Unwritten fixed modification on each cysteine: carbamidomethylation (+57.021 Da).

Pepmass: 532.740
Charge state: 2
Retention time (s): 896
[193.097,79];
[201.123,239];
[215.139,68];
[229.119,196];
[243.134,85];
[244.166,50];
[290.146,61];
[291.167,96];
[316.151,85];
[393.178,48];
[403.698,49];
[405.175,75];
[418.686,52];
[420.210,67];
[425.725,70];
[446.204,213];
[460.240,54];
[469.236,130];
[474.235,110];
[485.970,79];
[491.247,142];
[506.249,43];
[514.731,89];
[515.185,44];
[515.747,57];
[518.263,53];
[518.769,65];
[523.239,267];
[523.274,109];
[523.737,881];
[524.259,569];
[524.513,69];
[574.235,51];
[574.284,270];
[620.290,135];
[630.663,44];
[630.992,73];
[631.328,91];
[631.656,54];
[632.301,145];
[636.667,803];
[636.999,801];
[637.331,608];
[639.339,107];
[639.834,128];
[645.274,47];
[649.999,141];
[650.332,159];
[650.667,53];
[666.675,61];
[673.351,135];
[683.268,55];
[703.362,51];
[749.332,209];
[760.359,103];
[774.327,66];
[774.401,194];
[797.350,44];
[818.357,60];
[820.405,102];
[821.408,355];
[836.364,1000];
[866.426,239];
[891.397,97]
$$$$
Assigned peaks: 291.17 is y3, 420.21 is y4, 491.25 is y5, 620.29 is y6, 749.33 is y7, 836.36 is y8, 418.69 is y8 2+, 229.12 is b2, 316.15 is b3, 574.24 is b5, 645.27 is b6, 818.36 is y8-H2O, 201.12 is a2, 523.74 is parent-H2O 2+
Peptide: DLSEEAESGK
Certainty: almost certain, 99%
PTMs: none | Calculated mass: 1063.4669 Da | Intensity explained: 30% | Cleavages seen: 6 of 9 | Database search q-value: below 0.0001 | Measured neutral mass: 1063.465 Da

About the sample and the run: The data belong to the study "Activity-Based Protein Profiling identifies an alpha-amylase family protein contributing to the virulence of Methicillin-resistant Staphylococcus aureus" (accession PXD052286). The sample was sourced from Staphylococcus aureus. Sample conditions: strain: USA300 JE2; material: cells; medium: tryptic soy agar with 100 mM MgCl2; time: 24 h growth; extract: streptavidin enrichment of probe-labelled proteins. For digestion, trypsin was used. Mass spectrometer: LTQ Orbitrap. Fragmentation method: CID.